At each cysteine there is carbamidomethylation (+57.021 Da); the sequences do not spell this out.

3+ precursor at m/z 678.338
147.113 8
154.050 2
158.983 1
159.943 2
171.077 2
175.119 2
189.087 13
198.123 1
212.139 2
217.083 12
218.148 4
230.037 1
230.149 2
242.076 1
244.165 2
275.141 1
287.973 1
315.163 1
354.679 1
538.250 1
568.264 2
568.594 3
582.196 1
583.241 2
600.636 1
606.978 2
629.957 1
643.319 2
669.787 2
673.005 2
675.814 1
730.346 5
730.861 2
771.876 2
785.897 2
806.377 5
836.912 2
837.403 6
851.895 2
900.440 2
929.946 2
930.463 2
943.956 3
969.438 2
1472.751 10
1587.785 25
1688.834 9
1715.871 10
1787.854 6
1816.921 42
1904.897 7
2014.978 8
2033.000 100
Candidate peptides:
- SETKDLLFRDDTVCLAK plus a sodium ion in place of a proton (+21.982 Da), site not determined, probability 90%
Organism: Homo sapiens | Observed mass: 2031.992 Da
Fragment annotation: parent 2033.000 | y15 1816.921 | y13 1587.785 | a2 189.087 | b2 217.083 | y12 1472.751 | y14 1715.871 | y1 147.113 | y2 218.148 | b16^2+ 943.956 | b14^2+ 851.895 | y15-NH3^2+ 900.440 | b13^2+ 771.876

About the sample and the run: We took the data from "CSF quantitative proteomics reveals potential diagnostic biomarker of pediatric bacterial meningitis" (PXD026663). The sample under study is from Homo sapiens. The sample: material: cerebrospinal fluid. Protein digestion was performed with trypsin. Instrument | Q Exactive. Charge deconvolution was applied to those fragments whose charge was readable.